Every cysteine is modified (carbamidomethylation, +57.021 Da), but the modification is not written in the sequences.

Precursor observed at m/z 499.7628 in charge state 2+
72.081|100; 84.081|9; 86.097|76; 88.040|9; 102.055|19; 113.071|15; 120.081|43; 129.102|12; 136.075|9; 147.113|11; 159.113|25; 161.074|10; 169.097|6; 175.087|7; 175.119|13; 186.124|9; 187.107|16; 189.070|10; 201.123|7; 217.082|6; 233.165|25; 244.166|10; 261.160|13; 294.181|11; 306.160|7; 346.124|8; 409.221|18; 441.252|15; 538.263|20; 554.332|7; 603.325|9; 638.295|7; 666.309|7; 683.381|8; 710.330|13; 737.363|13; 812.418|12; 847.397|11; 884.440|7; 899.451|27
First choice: VSEEIFFK
Estimated confidence: 99%
Other candidates: none
Elemental formula: C48H71N9O14; Calculated monoisotopic mass: 997.5120 Da; Precursor mass error: -1.0 ppm; Share of listed intensity explained: 68%; Backbone bonds with an ion: 7 of 7; Residues whose order the peaks leave open: none
Annotated peaks:
imm(V)	72.08
imm(K-NH3)	84.08
imm(L/I)	86.10
imm(E)	102.06
imm(F)	120.08
y1-H2O	129.10
y1	147.11
a2	159.11
b2-H2O	169.10
b2	187.11
internal SE	217.08
internal IF-CO	233.17
internal IF	261.16
y2	294.18
internal SEE	346.12
y3	441.25
y4	554.33
y5	683.38
y6	812.42
y7	899.45

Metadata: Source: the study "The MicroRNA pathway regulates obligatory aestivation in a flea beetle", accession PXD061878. Sample source (organism): Psylliodes chrysocephalus. The sample: material: whole body, adult females (pool of 4). Proteins were subjected to digestion with trypsin. How were the spectra acquired? On Q Exactive, using HCD.